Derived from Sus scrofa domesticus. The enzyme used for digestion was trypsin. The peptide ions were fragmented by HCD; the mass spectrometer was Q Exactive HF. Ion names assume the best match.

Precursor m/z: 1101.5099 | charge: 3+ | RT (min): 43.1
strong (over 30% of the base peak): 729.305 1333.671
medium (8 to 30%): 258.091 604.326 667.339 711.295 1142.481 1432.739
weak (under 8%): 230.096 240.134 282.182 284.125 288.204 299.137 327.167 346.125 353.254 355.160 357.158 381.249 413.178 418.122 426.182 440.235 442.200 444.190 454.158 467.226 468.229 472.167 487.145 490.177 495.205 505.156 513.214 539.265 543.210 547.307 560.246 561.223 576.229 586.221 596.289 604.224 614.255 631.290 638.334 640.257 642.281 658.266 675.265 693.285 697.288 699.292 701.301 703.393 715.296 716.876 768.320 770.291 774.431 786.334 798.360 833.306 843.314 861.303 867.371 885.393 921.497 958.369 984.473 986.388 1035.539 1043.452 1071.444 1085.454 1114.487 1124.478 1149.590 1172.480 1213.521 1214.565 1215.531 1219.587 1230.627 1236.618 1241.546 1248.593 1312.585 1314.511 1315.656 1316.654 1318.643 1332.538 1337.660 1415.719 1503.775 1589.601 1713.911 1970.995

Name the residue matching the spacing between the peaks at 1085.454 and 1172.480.
A residue mass of 87.032, that of serine (S), matches the observed gap of 87.026.

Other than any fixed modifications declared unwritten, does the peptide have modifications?
Yes, report carbamidomethylation on C10, carbamidomethylation on C13, carbamidomethylation on C15 and carbamidomethylation on C28.

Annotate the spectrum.
mz,ion
230.096,int PC(+57.02)-CO
240.134,int PAA
258.091,int PC(+57.02)
282.182,int PLA
284.125,int DPA
288.204,y(2)
299.137,int PSN
346.125,int TED
355.160,int DPAA
357.158,int PC(+57.02)V
381.249,int PLAV
413.178,int PSNN
418.122,int C(+57.02)PC(+57.02)
444.190,int PC(+57.02)VS
468.229,int PC(+57.02)PL
472.167,b(5)-H2O
490.177,b(5)
505.156,int SC(+57.02)PC(+57.02)
539.265,int PC(+57.02)PLA
547.307,y(4)
560.246,int PSNNF
596.289,int PAAPC(+57.02)V
604.224,int PC(+57.02)VSC(+57.02)
604.326,y(5)
638.334,int PC(+57.02)PLAV
640.257,b(7)-H2O
658.266,b(7)
667.339,y(12)++
703.393,y(6)
711.295,b(8)-H2O
716.876,y(13)++
729.305,b(8)
774.431,y(7)
921.497,y(8)
986.388,b(10)
1035.539,y(9)
1085.454,b(11)
1149.590,y(10)
1172.480,b(12)
1219.587,y(11)-NH3
1236.618,y(11)
1314.511,b(13)-H2O
1315.656,y(12)-H2O
1316.654,y(12)-NH3
1333.671,y(12)
1415.719,y(13)-NH3
1432.739,y(13)
1503.775,y(14)
1589.601,b(15)
1713.911,y(16)
1970.995,y(18)

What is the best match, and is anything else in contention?
SGTEDPAAPC(+57.02)VSC(+57.02)PC(+57.02)PLAVPSNNFAVGC(+57.02)VLR
Confidence: confident

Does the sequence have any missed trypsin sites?
The peptide contains none.

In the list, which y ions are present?
y2, y4, y5, y6, y7, y8, y9, y10, y11, y12, y13, y14, y16 and y18.